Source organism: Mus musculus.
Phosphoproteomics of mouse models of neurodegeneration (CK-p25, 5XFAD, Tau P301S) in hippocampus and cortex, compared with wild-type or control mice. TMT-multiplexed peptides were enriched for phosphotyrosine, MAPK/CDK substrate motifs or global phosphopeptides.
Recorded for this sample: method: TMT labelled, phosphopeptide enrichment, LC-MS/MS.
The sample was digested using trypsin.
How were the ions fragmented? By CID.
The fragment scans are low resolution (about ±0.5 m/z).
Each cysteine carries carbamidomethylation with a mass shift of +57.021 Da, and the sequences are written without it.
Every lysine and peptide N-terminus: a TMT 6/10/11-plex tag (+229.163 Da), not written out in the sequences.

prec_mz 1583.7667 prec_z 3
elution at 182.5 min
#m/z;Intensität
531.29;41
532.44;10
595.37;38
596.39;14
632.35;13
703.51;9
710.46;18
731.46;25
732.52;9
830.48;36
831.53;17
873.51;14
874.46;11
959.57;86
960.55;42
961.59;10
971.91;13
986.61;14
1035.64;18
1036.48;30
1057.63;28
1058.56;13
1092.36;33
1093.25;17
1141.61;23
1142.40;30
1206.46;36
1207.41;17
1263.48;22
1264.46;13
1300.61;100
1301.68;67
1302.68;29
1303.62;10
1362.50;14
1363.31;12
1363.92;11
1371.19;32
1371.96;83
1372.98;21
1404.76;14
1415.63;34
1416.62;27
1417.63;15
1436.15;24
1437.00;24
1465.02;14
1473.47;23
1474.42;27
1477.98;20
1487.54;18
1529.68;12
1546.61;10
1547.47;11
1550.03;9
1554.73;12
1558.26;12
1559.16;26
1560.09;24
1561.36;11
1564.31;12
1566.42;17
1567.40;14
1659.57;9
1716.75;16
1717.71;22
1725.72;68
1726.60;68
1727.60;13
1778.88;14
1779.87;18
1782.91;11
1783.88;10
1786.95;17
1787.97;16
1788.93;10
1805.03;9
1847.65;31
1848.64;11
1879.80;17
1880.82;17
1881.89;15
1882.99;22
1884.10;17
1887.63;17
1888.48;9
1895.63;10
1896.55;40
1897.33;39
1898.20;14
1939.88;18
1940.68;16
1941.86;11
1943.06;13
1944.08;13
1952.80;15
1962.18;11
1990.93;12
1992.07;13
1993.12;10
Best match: VSDTVVEPYNATLSVHQLVENTDETYSIDNEALYDICFR
Confidence: very high, 99%
Elemental formula: C205[13C]4H319N50[15N]O73S; Calculated monoisotopic mass: 4748.2643 Da; Mass error: +3.0 ppm; Intensity explained: 50%; Bonds covered: 23 of 38; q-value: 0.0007; Order not fixed by the main ion series: V1-D3, Y9-L13, S14-V15, H16-Q17, T22-D23, Y26-I28, N30-E31, I36-R39
Fragment assignments: 531.29: b3 | 532.44: b3 M+1 | 595.37: y4 | 596.39: y4 M+1 | 632.35: b4 | 710.46: y5 | 731.46: b5 | 732.52: b5 M+1 | 830.48: b6 | 831.53: b6 M+1 | 873.51: y6 | 959.57: b7 | 960.55: b7 M+1 | 986.61: y7 | 1035.64: b17²⁺ | 1057.63: y8 | 1058.56: y8 M+1 | 1092.36: b18²⁺ | 1141.61: b19²⁺ | 1206.46: b20²⁺ | 1263.48: b21²⁺ | 1300.61: y10 | 1301.68: y10 M+1 | 1371.19: b23²⁺ | 1404.76: b11 or y23²⁺ | 1415.63: y11 | 1416.62: y11 M+1 | 1473.47: y24²⁺ | 1566.42: y26²⁺ | 1725.72: b29²⁺ | 1778.88: y14 | 1779.87: y14 M+1 | 1786.95: b15-H2O | 1805.03: b15 | 1847.65: y31²⁺ | 1879.80: y15 | 1880.82: y15 M+1 | 1990.93: y16-H2O | 1992.07: y16-H2O M+1